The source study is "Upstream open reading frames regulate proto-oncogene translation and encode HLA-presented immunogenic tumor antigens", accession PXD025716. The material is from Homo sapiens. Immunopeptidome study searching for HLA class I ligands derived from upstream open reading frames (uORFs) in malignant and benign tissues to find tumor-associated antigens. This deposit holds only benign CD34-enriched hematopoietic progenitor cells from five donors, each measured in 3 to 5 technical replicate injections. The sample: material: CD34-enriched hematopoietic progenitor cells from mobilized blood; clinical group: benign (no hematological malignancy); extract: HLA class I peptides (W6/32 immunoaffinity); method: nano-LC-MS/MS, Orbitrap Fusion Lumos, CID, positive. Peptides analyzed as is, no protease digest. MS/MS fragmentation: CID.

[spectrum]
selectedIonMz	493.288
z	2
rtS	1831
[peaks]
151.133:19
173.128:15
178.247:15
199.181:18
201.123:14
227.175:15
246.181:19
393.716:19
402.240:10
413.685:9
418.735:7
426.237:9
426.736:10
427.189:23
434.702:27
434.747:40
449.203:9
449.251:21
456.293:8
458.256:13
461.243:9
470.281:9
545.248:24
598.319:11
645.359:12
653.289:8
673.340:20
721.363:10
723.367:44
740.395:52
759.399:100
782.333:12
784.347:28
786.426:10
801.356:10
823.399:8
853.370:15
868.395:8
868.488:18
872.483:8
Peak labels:
246.181 → y2 +KV
645.359 → y6
759.399 → y7 +N
872.483 → y8 +L
227.175 → b2 +IL
598.319 → b5 +NEQ
740.395 → b7 +AA
868.488 → b8 +K
434.747 → b8(2+)
723.367 → b7-NH3
426.237 → b8-NH3(2+)
199.181 → a2
426.736 → b8-NH3(2+) M+1
Candidates:
  ILNEQAAKV, 0.99
Calculated monoisotopic mass: 984.5604 Da
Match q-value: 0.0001